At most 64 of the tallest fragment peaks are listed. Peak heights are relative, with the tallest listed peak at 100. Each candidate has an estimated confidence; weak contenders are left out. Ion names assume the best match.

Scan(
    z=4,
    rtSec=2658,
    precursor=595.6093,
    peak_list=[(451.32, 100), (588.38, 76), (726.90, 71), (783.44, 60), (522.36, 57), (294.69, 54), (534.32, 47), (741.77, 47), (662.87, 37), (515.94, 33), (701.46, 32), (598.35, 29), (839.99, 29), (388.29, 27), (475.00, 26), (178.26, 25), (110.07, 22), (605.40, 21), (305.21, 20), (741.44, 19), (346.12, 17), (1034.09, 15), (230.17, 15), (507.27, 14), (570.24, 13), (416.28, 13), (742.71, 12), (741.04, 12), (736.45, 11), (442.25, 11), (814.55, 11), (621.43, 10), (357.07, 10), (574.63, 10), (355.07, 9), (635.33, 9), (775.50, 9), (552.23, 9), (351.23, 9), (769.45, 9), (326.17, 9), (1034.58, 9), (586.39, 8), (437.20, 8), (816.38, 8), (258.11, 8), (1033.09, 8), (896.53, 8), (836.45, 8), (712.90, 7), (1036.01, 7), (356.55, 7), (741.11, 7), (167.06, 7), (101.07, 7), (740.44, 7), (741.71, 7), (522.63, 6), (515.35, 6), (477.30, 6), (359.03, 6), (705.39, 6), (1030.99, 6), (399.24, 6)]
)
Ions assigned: 451.32 = y1; 588.38 = y2; 294.69 = y2^2+; 701.46 = y3; 351.23 = y3^2+; 814.55 = y4; 507.27 = b2; 635.33 = b3; 534.32 = b4^2+; 598.35 = b5^2+; 662.87 = b6^2+; 726.90 = b7^2+; 783.44 = b8^2+; 839.99 = b9^2+; 896.53 = b10^2+; 258.11 = internal QE; 101.07 = imm. Q; 110.07 = imm. H; 305.21 = cleaved tag
Putative peptide: (+304.21)-SDQK(+304.21)QEQLLLHK(+304.21) (confidence 99%)
Modified residues: a TMTpro tag on the N-terminus, a TMTpro tag on K4 and a TMTpro tag on K12
Theoretical neutral mass: 2378.4103 Da
Error: -0.9 ppm
Matched intensity: 52%
Cleavages seen: 10 of 11
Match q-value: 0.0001
Protein match: Signal transducer and activator of transcription 1 (Stat1, P42225)
Location: 190-201

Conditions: Organism: Mus musculus. Sample conditions: material: heart. Digest: trypsin. Mass spectrometer: Orbitrap Fusion Lumos. Fragmentation method: HCD.